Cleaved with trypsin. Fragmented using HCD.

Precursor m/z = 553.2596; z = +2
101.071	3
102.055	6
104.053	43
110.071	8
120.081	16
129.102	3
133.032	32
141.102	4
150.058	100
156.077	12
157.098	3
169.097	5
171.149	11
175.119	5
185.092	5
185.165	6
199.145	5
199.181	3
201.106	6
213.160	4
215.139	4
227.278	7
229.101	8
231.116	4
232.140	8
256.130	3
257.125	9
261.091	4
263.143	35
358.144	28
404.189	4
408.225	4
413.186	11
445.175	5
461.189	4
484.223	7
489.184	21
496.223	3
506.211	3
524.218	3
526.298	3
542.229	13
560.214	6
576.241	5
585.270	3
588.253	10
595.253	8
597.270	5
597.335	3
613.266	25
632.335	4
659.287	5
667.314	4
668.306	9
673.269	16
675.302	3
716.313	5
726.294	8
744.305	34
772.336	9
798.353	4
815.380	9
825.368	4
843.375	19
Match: APSPMEMVLM (prob. 0.99)
Calculated mass: 1104.5018 Da
Mass error: +2.6 ppm
Backbone bonds with an ion: 7 of 9
Peptide ends: one end was not made by the enzyme
Order not shown by the fragments: A1-P2, P4-M5
Fragment ions:
101.071	3 ?
102.055	6 Imm-E
104.053	43 Imm-M
110.071	8 ?
120.081	16 ?
129.102	3 ?
133.032	32 ?
141.102	4 a2
150.058	100 y1
156.077	12 ?
157.098	3 int PS-CO
169.097	5 b2
171.149	11 ?
175.119	5 ?
185.092	5 int PS
185.165	6 int VL-CO
199.145	5 ?
199.181	3 ?
201.106	6 int PM-CO
213.160	4 int VL
215.139	4 ?
227.278	7 ?
229.101	8 int PM
231.116	4 int MV
232.140	8 ?
256.130	3 b3
257.125	9 ?
261.091	4 int ME
263.143	35 y2
358.144	28 int PME
404.189	4 ?
408.225	4 ?
413.186	11 int PSPM
445.175	5 int SPME
461.189	4 ?
484.223	7 b5
489.184	21 int PMEM
496.223	3 ?
506.211	3 ?
524.218	3 ?
526.298	3 ?
542.229	13 int PSPME
560.214	6 ?
576.241	5 ?
585.270	3 a6
588.253	10 int PMEMV
595.253	8 b6-H2O
597.270	5 ?
597.335	3 ?
613.266	25 b6
632.335	4 ?
659.287	5 ?
667.314	4 ?
668.306	9 ?
673.269	16 int PSPMEM
675.302	3 ?
716.313	5 a7
726.294	8 b7-H2O
744.305	34 b7
772.336	9 ?
798.353	4 ?
815.380	9 a8
825.368	4 b8-H2O
843.375	19 b8